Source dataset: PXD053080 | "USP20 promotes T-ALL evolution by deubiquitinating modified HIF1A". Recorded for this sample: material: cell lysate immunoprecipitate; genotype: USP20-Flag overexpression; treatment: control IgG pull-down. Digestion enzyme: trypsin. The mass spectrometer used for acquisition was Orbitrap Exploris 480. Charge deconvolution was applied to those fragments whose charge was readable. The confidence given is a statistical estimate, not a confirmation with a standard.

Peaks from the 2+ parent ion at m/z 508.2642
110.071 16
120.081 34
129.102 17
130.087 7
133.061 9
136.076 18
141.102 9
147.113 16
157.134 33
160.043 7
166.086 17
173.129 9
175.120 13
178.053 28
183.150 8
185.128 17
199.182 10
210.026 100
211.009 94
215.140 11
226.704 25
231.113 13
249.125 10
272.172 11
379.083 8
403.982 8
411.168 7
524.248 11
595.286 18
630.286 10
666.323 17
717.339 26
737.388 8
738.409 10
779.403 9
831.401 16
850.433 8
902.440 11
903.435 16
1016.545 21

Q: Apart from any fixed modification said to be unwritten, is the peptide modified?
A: No, none to report.

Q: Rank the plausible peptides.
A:
  LASGEHIAAF (confidence 0.99)

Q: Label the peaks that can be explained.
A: 166.086 = y1; 831.401 = y8; 902.440 = y9; 185.128 = b2; 595.286 = b6; 779.403 = b8; 850.433 = b9; 157.134 = a2; 110.071 = imm. H; 120.081 = imm. F

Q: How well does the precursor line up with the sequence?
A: Calculation gives m/z 508.2640, hence an error of +0.4 ppm.

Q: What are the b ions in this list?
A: b2, b6, b8 and b9.

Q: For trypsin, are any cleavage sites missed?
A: No missed cleavages.